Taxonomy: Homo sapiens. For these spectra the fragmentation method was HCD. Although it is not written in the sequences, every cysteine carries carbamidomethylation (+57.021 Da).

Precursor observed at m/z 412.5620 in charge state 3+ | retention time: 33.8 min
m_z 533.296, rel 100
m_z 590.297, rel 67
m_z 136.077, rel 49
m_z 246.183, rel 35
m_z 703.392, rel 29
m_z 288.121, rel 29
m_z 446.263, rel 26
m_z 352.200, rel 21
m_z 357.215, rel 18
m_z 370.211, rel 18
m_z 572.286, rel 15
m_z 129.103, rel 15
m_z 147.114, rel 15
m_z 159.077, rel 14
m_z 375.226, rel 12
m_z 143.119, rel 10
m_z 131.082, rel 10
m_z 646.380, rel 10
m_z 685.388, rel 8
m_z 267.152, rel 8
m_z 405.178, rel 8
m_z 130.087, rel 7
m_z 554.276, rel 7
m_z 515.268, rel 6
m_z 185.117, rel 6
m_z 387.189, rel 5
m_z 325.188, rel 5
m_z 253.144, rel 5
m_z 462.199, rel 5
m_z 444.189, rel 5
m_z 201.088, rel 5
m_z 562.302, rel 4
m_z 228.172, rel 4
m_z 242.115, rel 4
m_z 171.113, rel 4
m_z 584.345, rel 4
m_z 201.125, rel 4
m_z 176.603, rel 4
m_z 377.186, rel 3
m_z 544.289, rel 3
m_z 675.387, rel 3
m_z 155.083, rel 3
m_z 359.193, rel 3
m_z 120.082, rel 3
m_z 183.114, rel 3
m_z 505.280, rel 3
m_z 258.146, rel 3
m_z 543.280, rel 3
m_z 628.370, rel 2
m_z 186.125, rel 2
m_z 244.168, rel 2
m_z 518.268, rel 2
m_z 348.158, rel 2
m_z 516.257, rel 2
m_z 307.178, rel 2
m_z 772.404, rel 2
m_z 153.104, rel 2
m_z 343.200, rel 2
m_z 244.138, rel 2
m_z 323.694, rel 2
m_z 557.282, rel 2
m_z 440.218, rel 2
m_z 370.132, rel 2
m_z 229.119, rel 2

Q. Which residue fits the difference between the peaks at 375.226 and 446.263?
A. The two peaks differ by 71.037; this matches alanine (A), residue mass 71.037.

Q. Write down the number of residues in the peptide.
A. It has 12 residues.

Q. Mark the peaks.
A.
129.103,y1-H2O+
130.087,y1-NH3+
131.082,int(SA-CO)
136.077,imm(Y)
143.119,int(GL-CO)
147.114,y1+
155.083,int(GP)
159.077,int(SA)
171.113,int(GL)
176.603,b4-H2O++
183.114,int(LS-H2O)
186.125,b2+
201.088,int(AE)
201.125,int(LS)
228.172,y2-H2O+
229.119,int(EV)
242.115,int(GPS)
246.183,y2+
258.146,y5-H2O++
267.152,y5++
288.121,int(SAE)
323.694,y6++
343.200,y7-H2O++
348.158,int(PSY)
357.215,y3-H2O+
370.211,b4+
375.226,y3+
387.189,int(SAEV)
405.178,int(GPSY)
446.263,y4+
515.268,b5-H2O+
533.296,y5+
562.302,a6+
572.286,b6-H2O+
590.297,b6+
628.370,y6-H2O+
646.380,y6+
685.388,y7-H2O+
772.404,b8-H2O+

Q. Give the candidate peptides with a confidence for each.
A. KGPSYGLSAEVK (0.99)

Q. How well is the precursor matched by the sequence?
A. The theoretical value, m/z 412.5592, yields a relative error of +6.8 ppm.

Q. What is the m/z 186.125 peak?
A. m/z 186.125 is due to b2+, that is, the first 2 residues (KG), charge 1+.